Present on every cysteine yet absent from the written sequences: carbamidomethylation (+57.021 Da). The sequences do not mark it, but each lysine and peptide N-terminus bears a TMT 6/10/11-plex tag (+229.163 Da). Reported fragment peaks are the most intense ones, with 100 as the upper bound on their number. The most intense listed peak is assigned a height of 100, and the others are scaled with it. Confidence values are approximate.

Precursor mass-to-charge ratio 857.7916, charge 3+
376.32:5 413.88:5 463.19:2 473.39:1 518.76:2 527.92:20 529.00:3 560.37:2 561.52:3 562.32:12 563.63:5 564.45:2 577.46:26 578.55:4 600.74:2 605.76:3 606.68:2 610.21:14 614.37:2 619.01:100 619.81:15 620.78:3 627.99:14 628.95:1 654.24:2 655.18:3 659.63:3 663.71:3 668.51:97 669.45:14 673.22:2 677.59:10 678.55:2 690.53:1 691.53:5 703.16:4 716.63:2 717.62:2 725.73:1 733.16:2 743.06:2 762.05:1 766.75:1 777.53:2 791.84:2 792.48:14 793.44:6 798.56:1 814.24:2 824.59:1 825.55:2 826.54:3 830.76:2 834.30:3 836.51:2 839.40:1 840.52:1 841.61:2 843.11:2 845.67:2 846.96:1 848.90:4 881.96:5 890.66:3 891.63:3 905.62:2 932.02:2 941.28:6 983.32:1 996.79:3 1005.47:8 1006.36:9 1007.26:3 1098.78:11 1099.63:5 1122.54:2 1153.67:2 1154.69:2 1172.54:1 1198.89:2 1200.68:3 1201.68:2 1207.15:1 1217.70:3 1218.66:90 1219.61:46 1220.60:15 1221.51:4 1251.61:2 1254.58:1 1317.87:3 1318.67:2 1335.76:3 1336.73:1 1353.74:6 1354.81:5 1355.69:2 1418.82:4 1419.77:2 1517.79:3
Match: SSGVHEVEVTVPDTITEWK, almost certain, 99%
Mods: only the fixed ones; Monoisotopic mass: 2570.3634 Da; Mass error: -4.0 ppm; Backbone bonds with an ion: 10 of 18; Protein: Alpha-2-macroglobulin (A2M, Q7SIH1); Residues: 750-768; Protein's organism: Bos taurus; Order not fixed by the main ion series: S1-V4, H5-E6, V7-E8, P12-I15
Annotation: {"b10-H2O^2": 619.01, "b11-H2O^2": 668.51, "y8": 1218.66, "y8 isotope": 1219.61, "b9^2": 577.46, "b8^2": 527.92, "b10^2": 627.99, "y8^2": 610.21, "y4": 792.48, "y2": 562.32, "b18^2": 1098.78, "b11^2": 677.59, "y15^2": 1006.36, "b17^2": 1005.47, "b11": 1353.74, "y4 isotope": 793.44, "b11 isotope": 1354.81, "y3": 691.53, "b6^2": 413.88, "y10": 1418.82, "b15^2": 890.66, "y8-H2O": 1200.68, "y9": 1317.87, "b11-H2O": 1335.76, "y9^2": 659.63, "b6": 826.54, "y11": 1517.79, "b4": 560.37, "y10 isotope": 1419.77, "b9": 1153.67, "b9 isotope": 1154.69, "y8-H2O isotope": 1201.68, "b11-H2O isotope": 1336.73}

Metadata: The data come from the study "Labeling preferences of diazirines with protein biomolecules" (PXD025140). Species: Homo sapiens. Recorded for this sample: strain: SK-N-SH; material: cells; extract: streptavidin enrichment of probe-labelled proteins, tryptic peptides; fraction: fraction 3. The sample was digested using trypsin. The fragmentation method was CID, and the measurements were made on Orbitrap Fusion. Fragment m/z values are accurate only to about 0.5.